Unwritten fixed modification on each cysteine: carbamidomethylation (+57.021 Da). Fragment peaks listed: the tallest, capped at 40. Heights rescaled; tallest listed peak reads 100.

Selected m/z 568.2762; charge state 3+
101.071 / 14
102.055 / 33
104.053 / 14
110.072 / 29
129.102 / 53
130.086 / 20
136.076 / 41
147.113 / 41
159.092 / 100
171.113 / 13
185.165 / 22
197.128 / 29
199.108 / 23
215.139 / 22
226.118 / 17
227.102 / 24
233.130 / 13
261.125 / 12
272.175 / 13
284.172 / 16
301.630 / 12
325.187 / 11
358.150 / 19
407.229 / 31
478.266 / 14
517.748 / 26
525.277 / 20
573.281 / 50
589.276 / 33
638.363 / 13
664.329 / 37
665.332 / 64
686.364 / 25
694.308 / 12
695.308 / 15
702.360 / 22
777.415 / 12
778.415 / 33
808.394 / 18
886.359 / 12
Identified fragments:
- immonium Q, 101.071
- immonium E, 102.055
- immonium M, 104.053
- immonium H, 110.072
- y1-H2O, 129.102
- y1-NH3, 130.086
- y1, 147.113
- y2, 284.172
- int. PQV, 325.187
- y5, 573.281
- y6, 686.364
- b8-H2O, 886.359
Proposed sequence: M[Oxidation]PQVSDETLIGMTHK
Confidence: 50%
Other possibilities: MPQVSDETLIGM[Oxidation]THK, probability 35%
Same sequence; the site is what is uncertain.
Neutral mass: 1701.807 Da

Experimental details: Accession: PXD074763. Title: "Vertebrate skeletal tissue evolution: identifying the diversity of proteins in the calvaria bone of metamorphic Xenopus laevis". The analysed material came from Xenopus laevis. Sample details: material: calvaria bone (frontoparietal); time: stage NF60 (metamorphic tadpole). The digest was prepared with trypsin. MS instrument: Q Exactive HF-X | fragmentation: HCD.